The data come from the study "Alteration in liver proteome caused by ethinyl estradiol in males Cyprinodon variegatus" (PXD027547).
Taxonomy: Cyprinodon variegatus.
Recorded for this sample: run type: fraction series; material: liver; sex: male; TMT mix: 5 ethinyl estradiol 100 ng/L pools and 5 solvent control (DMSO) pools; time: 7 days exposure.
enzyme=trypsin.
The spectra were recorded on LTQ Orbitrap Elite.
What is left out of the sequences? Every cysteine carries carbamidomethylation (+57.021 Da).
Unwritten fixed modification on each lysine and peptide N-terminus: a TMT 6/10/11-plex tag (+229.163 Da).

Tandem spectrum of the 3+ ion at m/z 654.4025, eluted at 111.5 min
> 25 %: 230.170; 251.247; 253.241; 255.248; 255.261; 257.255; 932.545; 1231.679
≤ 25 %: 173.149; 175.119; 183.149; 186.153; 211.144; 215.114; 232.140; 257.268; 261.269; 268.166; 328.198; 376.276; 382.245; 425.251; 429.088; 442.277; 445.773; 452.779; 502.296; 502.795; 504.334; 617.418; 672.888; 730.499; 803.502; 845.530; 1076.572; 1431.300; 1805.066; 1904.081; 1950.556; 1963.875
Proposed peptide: TKDEALDLIQK [99%]
PTMs: only the fixed ones
Formula: C79[13C]12H156N17[15N]3O26
Share of listed intensity explained: 20%
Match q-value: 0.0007
Precursor neutral mass: 1960.186 Da
Order taken from the database: T1-D3
Matched peaks: 376.276 = y_1; 504.334 = y_2; 617.418 = y_3; 730.499 = y_4; 845.530 = y_5; 803.502 = b_3; 932.545 = b_4; 502.296 = b_5++; 672.888 = b_8++; 230.170 = intact tag